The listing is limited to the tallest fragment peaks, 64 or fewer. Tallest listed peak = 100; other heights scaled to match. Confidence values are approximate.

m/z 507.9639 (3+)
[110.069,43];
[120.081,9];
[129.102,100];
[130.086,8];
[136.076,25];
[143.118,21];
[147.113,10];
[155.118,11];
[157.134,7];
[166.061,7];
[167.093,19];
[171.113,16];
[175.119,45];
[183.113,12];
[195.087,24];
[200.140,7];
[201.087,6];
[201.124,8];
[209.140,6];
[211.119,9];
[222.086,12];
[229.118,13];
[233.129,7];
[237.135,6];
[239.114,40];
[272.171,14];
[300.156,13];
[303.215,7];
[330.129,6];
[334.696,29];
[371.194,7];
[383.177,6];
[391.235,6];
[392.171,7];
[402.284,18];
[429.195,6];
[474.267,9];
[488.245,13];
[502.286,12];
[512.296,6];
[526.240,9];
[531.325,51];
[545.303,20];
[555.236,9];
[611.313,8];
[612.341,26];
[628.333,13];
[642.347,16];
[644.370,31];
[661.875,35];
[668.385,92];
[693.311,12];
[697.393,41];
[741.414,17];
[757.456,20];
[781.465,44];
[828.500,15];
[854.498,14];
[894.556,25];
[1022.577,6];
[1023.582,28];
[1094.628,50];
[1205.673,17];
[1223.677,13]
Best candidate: KAVEAELLHEVKR
Confidence: 0.99
PTMs: none | Precursor error: +1.6 ppm | Share of listed intensity explained: 58% | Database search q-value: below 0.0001 | From protein: Uncharacterized protein (SMACR_06292, A0A8S8ZWH9) | Position in protein: 680-692
Fragment assignments:
y_1: 175.119
y_2: 303.215
y_3: 402.284
y_4: 531.325
y_5: 668.385
y_5 2+: 334.696
y_6: 781.465
y_6 2+: 391.235
y_7: 894.556
y_8 2+: 512.296
y_9: 1094.628
y_10: 1223.677
y_10 2+: 612.341
y_11 2+: 661.875
y_12 2+: 697.393
b_2: 200.140
b_6: 628.333
b_7: 741.414
b_8: 854.498
y_10-H2O: 1205.673
b_2-NH3: 183.113
parent-NH3 3+: 502.286
internal AV-CO: 143.118
internal AV: 171.113
internal EA: 201.087
internal VE-CO: 201.124
internal VE: 229.118
internal AVE: 300.156
internal EAE: 330.129
internal AVEA: 371.194
internal VEAE: 429.195
imm H: 110.069
Likely co-fragmented peptide: THPYGHAIVAGIER, charge 3, m/z 507.60; its peaks: b_2 239.114, y_4 474.267, y_5 545.303, y_6 644.370, b_6 693.311, y_7 757.456, y_8 828.500, y_10 1022.577

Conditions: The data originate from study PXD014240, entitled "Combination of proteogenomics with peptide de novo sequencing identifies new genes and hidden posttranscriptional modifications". Sample origin: Sordaria macrospora. The sample: strain: R19027 (wild type); genotype: wild type; genome: PRJNA391581; material: mycelium; time: 7 days; medium: BMM liquid medium; method: trypsin digestion, pH 8. The protease used was trypsin.